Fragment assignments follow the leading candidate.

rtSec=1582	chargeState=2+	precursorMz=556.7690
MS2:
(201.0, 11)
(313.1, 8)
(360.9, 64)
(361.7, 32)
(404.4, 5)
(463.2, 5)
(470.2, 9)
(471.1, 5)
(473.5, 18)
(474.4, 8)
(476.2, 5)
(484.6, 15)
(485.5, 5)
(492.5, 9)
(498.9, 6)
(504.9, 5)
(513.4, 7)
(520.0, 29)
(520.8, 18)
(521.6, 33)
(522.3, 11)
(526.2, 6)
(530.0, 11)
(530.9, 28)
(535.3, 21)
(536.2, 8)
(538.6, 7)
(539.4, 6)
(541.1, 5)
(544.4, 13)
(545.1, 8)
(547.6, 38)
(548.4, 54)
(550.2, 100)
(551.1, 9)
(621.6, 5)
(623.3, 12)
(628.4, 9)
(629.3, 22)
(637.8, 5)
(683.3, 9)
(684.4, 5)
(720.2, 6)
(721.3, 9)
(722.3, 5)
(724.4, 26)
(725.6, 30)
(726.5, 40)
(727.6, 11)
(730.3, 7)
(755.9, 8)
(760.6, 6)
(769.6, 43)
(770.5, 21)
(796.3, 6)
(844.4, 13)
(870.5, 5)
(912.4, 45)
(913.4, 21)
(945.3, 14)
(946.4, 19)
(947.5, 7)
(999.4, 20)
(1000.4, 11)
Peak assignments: 201.0: b2 | 476.2: y4 | 547.6: prec-18(2+) | 623.3: y5 | 724.4: y6 | 912.4: y8 | 913.4: y8+i | 999.4: y9 | 1000.4: y9+i
Suggested sequence: ISGMTFEEAK
Match probability: 99%
Could also be: nothing close
Molecular formula: C48H77N11O17S
Precursor mass error: +1.3 ppm
Matched intensity: 18%
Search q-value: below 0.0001
Measured neutral mass: 1111.523 Da

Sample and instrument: The biological material was derived from Eubacterium limosum. The protein sample was treated with trypsin for digestion. Source instrument: Orbitrap Fusion. The fragment scans are low resolution (about ±0.5 m/z).